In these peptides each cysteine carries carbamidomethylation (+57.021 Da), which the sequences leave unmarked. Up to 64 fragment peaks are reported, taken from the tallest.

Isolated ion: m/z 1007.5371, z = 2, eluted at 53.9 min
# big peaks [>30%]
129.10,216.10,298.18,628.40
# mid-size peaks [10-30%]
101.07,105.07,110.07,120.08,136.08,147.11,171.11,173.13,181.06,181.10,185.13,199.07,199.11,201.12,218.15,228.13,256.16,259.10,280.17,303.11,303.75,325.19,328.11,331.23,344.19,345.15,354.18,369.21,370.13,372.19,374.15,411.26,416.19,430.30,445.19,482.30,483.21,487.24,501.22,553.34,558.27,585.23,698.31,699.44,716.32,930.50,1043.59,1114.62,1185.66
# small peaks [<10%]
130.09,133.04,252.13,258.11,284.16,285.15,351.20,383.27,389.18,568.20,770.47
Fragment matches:
m/z 101.07: Q immonium
m/z 129.10: y1-H2O
m/z 130.09: y1-NH3
m/z 133.04: C(cam) immonium
m/z 147.11: y1
m/z 199.07: b2-NH3
m/z 201.12: y2-NH3
m/z 216.10: b2
m/z 218.15: y2
m/z 228.13: GGL internal
m/z 256.16: IAA internal
m/z 259.10: SGGG internal
m/z 280.17: PTV-H2O internal
m/z 285.15: GGGL internal
m/z 298.18: PTV internal
m/z 303.11: CAA internal
m/z 328.11: b3-NH3
m/z 331.23: y3
m/z 369.21: APTV internal
m/z 411.26: PTVL internal
m/z 416.19: AAIC internal
m/z 430.30: y4
m/z 482.30: PTVLA internal
m/z 585.23: b7-H2O
m/z 628.40: y6
m/z 698.31: b8-H2O
m/z 699.44: y7
m/z 716.32: b8
m/z 770.47: y8
m/z 930.50: y9
m/z 1043.59: y10
m/z 1114.62: y11
m/z 1185.66: y12
Top hit: SQESGGGLIAAICAAPTVLAK (0.99)
Chemical formula: C86H148N24O29S
Intensity explained: 61%
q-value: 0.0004
Source protein: Protein dj-1beta (dj-1beta, Q9VA37)
Taxon: Drosophila melanogaster
Observed mass: 2013.060 Da

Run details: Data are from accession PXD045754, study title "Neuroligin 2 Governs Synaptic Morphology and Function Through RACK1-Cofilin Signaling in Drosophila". Species: Drosophila melanogaster. Conditions of this sample: extract: affinity pull-down. Enzymatic digestion was performed using trypsin. The peptide ions were fragmented by HCD; the mass spectrometer was Q Exactive.